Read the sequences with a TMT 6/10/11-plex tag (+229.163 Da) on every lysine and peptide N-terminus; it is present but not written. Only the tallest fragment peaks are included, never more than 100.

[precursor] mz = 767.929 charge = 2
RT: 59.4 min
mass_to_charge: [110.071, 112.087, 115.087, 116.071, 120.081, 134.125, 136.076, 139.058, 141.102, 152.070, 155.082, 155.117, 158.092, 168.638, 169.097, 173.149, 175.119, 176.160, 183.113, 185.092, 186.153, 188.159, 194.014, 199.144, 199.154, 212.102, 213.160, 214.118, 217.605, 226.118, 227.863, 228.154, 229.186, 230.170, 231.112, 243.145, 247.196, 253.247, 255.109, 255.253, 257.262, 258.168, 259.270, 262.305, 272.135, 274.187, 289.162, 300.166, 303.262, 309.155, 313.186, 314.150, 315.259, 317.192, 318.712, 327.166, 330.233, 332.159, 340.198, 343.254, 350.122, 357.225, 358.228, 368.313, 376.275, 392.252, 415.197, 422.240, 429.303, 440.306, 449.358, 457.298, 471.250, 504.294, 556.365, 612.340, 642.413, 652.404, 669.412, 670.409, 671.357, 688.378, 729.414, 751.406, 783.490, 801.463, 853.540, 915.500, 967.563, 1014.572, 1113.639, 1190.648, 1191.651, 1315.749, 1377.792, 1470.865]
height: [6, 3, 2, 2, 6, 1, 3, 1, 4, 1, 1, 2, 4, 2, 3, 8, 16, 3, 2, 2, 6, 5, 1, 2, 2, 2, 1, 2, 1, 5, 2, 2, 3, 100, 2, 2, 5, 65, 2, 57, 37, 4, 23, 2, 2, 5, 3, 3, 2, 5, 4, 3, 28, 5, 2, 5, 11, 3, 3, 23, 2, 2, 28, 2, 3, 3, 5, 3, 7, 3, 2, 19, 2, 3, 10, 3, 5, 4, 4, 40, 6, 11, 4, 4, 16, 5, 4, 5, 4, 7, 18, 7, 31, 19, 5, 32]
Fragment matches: 112.087 imm(R-NH3) | 120.081 imm(F) | 158.092 y1-NH3 | 175.119 y1 | 230.170 cleaved tag | 274.187 y2 | 313.186 internal VVN | 314.150 internal PSF-H2O | 330.233 a1 | 332.159 internal PSF | 357.225 y3-CH4SO | 358.228 b1 | 429.303 a2 | 457.298 b2 | 504.294 y4-CH4SO | 556.365 b3 | 642.413 a4 | 670.409 b4 | 688.378 y6-CH4SO | 783.490 b5 | 801.463 y7-CH4SO | 915.500 y8-CH4SO | 1014.572 y9-CH4SO | 1113.639 y10-CH4SO
Best candidate: QVVNIPSFM[Oxidation]VR - good
Modifications: oxidation on M9
Elemental formula: C66[13C]4H116N17[15N]O18S
Calculated mass: 1533.8540 Da
Intensity explained: 40%
Bond coverage: 7 of 10
Order not fixed by the main ion series: P6-M9

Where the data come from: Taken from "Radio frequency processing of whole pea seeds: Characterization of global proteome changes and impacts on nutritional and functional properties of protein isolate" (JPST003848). Species of origin: Lathyrus oleraceus subsp. oleraceus. Conditions of this sample: material: seed protein isolate. Protein cleavage by trypsin. For these measurements the instrument was Q Exactive.